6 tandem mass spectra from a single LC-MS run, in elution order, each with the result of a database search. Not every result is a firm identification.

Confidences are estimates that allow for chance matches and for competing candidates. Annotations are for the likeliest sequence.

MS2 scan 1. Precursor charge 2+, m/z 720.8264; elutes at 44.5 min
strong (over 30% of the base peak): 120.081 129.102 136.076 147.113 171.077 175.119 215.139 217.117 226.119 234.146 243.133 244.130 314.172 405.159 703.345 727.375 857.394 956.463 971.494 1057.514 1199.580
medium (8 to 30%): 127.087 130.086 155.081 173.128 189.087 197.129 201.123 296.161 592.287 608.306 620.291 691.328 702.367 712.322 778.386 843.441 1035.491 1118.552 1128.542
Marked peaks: [(175.119, "y1"), (592.287, "y5"), (778.386, "y7"), (1035.491, "y10"), (405.159, "b3"), (971.494, "y10-64"), (1118.552, "y11-64"), (120.081, "imm(F)")]
Potential peptides:
  C[Carbamidomethyl]PFGAESVAQAM[Oxidation]R picked at isotope +1 (50%)
  other (50%)

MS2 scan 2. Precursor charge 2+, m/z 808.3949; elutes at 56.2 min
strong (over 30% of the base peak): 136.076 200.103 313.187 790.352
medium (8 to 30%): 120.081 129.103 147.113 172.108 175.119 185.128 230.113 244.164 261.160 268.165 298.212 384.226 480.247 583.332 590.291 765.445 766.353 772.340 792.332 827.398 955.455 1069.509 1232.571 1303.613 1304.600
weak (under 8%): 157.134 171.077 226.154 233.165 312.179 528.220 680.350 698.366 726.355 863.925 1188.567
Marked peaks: [(175.119, "y1"), (312.179, "y2"), (583.332, "y5"), (698.366, "y6"), (827.398, "y7"), (955.455, "y8"), (1069.509, "y9"), (1232.571, "y10"), (1303.613, "y11"), (200.103, "b2"), (313.187, "b3"), (384.226, "b4"), (1304.600, "b12"), (680.350, "y6-18"), (172.108, "a2"), (157.134, "int LA-28"), (185.128, "int LA"), (136.076, "imm(Y)")]
Potential peptides:
  [Carbamyl]-GVLAYNQEDGTLHR (90%)
Mass error: +0.1 ppm; Bonds covered: 10 of 13; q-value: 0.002

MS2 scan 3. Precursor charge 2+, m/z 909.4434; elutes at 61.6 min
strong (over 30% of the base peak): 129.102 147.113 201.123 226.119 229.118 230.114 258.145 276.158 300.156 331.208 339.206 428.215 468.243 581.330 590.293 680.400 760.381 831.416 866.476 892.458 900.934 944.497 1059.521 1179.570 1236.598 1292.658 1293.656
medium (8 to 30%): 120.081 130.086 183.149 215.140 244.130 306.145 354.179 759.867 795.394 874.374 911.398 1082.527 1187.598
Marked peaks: none made
Potential peptides: no confident match

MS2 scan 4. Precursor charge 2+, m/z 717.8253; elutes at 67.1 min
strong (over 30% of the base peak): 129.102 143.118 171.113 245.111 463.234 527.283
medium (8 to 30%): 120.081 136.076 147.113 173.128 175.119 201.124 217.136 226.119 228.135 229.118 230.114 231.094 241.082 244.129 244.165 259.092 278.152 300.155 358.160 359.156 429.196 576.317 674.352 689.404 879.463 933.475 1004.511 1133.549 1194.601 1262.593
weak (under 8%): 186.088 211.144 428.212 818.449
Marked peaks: [(147.113, "y1"), (244.165, "y2"), (244.129, "b2"), (359.156, "b3"), (129.102, "y1-18"), (226.119, "b2-18")]
Potential peptides:
  [Carbamyl]-SLDASAMDLDEPK (40%)
  other (60%)

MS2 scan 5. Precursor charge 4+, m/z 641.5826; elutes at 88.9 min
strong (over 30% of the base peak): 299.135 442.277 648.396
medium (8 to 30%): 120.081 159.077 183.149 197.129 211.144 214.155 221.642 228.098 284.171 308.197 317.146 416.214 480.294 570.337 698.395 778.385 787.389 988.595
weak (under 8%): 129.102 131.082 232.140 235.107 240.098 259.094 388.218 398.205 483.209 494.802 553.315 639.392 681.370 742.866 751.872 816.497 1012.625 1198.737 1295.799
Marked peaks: [(232.140, "y2"), (442.277, "y4"), (221.642, "y4(2+)"), (570.337, "y5"), (698.395, "y6"), (553.315, "y5-17"), (681.370, "y6-17"), (483.209, "b4-17"), (751.872, "b13-17(2+)"), (787.389, "b14-17(2+)"), (214.155, "a2"), (120.081, "imm(F)")]
Potential peptides:
  QLEEVVFDHLHATAFQQQPLGR (60%)
  other (40%)

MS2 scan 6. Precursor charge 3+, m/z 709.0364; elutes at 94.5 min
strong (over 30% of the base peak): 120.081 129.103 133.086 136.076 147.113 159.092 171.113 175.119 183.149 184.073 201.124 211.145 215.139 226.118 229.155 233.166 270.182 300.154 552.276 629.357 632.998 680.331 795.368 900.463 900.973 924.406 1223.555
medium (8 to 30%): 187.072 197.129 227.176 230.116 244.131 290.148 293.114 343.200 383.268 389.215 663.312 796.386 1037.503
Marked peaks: [(175.119, "y1"), (290.148, "y2"), (389.215, "y3"), (552.276, "y4"), (680.331, "y5"), (795.368, "y6"), (924.406, "y7"), (1037.503, "y8"), (1223.555, "y10"), (171.113, "b2"), (270.182, "b3"), (383.268, "b4"), (663.312, "y5-17"), (300.154, "int EIG"), (136.076, "imm(Y)")]
Potential peptides:
  LGVLIYEIGELEDQYVDR picked at isotope +1 (99%)
Bonds covered: 12 of 17; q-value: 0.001

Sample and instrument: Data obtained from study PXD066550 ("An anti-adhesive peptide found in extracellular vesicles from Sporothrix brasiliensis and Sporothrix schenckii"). organism=Sporothrix sp. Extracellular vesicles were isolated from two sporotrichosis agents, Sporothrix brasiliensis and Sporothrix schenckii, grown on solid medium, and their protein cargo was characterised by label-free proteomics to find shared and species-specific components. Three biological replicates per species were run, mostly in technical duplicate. EVs lyophilized, bead-lysed in 8 M urea, reduced (DTT), alkylated (iodoacetamide), trypsin-digested, stage-tip desalted; nanoLC C18 90-min gradient on Orbitrap Exploris 480, DDA with HCD. Proteins were subjected to digestion with trypsin. Note that the data were acquired on Orbitrap Exploris 480 with HCD fragmentation.